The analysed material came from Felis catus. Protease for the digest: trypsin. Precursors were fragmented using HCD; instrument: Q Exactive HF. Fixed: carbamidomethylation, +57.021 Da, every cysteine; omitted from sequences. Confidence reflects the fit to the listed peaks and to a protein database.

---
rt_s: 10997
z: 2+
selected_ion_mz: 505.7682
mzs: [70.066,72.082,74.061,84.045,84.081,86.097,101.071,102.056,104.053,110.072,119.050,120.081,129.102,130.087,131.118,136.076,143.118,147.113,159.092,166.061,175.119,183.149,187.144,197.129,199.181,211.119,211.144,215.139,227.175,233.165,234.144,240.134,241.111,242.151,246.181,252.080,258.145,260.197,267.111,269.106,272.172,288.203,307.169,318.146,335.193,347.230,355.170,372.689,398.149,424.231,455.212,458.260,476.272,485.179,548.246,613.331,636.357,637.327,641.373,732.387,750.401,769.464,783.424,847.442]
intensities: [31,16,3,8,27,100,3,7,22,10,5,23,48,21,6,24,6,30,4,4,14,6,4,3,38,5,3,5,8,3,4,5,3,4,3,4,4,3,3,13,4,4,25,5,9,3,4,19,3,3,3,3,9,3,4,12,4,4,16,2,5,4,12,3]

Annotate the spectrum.
ion	m/z
imm(P)	70.066
imm(V)	72.082
imm(E-H2O)	84.045
imm(K-NH3)	84.081
imm(L/I)	86.097
imm(E)	102.056
imm(F)	120.081
y1-H2O	129.102
y1-NH3	130.087
imm(Y)	136.076
y1	147.113
y2	246.181
y7 2+	424.231
PLED internal	455.212
y5	637.327
y6-H2O	732.387
y6	750.401

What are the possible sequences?
1. YPLEDFVK | confident

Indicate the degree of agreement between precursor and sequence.
Calculated m/z: 505.7633; error: +9.7 ppm.

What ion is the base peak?
m/z 86.097 is assigned as imm(L/I), that is, the immonium ion of leucine or isoleucine.

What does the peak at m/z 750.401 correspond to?
The ion y6 accounts for m/z 750.401: the last 6 residues (LEDFVK), charge 1+.

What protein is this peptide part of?
4-aminobutyrate aminotransferase, mitochondrial (ABAT, A0ABI7WPM3), residues 253 to 260.